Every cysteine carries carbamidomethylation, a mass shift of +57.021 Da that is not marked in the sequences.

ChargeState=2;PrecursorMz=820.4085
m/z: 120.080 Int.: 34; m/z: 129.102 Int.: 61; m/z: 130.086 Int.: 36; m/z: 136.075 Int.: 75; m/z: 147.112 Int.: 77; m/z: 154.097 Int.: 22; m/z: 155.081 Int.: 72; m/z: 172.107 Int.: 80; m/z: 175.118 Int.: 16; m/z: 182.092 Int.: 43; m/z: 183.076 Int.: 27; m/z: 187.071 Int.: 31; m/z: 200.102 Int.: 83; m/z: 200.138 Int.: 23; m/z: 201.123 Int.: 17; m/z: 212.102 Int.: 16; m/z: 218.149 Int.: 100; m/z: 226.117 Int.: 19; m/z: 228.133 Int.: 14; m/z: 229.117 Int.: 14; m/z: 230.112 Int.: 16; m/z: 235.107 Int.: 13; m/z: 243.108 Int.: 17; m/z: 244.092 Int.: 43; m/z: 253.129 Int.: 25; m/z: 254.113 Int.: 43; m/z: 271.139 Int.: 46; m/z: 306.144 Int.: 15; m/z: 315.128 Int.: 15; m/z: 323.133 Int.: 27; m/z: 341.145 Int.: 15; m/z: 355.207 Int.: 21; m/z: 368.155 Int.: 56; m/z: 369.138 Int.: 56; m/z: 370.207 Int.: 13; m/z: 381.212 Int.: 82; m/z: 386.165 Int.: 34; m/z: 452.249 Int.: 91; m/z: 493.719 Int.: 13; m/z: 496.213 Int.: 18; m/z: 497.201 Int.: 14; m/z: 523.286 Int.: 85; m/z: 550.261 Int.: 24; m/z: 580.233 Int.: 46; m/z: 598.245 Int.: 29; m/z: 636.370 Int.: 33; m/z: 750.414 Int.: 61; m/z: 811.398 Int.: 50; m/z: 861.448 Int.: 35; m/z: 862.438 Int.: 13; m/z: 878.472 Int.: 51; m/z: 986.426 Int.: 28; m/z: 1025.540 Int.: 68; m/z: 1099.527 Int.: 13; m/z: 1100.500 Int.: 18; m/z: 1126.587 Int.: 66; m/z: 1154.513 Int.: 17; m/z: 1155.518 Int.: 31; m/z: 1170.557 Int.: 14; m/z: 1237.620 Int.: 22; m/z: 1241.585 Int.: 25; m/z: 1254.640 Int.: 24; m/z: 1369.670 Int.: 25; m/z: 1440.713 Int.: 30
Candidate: QAADQTFQNLAAYAK
Est. probability: 0.99
Chemical formula: C72H110N20O24 | Precursor error: +1.4 ppm | Explained intensity: 84% | Bonds covered: 13 of 14 | Protein match: phosphoenolpyruvate carboxylase (ptpepc2, F1SXA2) | Taxon: Phaeodactylum tricornutum | Measured neutral mass: 1638.802 Da | Order not shown by the fragments: Q1-A2
Identified fragments:
* 147.11 = y1
* 218.15 = y2
* 381.21 = y3
* 452.25 = y4
* 523.29 = y5
* 636.37 = y6
* 750.41 = y7
* 878.47 = y8
* 1025.54 = y9
* 1126.59 = y10
* 1254.64 = y11
* 1369.67 = y12
* 1440.71 = y13
* 200.10 = b2
* 271.14 = b3
* 386.17 = b4
* 129.10 = y1-H2O
* 130.09 = y1-NH3
* 200.14 = y2-H2O
* 201.12 = y2-NH3
* 861.45 = y8-NH3
* 1237.62 = y11-NH3
* 182.09 = b2-H2O
* 183.08 = b2-NH3
* 253.13 = b3-H2O
* 254.11 = b3-NH3
* 368.16 = b4-H2O
* 369.14 = b4-NH3
* 496.21 = b5-H2O
* 497.20 = b5-NH3
* 598.25 = b6-NH3
* 986.43 = b9-H2O
* 1100.50 = b10-NH3
* 1170.56 = b11-H2O
* 1241.59 = b12-H2O
* 172.11 = a2
* 811.40 = precursor-H2O 2+
* 187.07 = internal-AD
* 212.10 = internal-QT-H2O
* 228.13 = internal-NL
* 230.11 = internal-QT
* 235.11 = internal-AY
* 243.11 = internal-QN
* 244.09 = internal-DQ
* 306.14 = internal-AAY
* 315.13 = internal-ADQ
* 370.21 = internal-NLAA
* 120.08 = imm. F
* 136.08 = imm. Y

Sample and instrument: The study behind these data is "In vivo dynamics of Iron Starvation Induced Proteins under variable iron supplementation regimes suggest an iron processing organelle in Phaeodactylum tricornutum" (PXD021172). The sample analysed here came from Phaeodactylum tricornutum. Recorded for this sample: material: cells. Protease used: trypsin. The experiment used Q Exactive Plus as its mass spectrometer.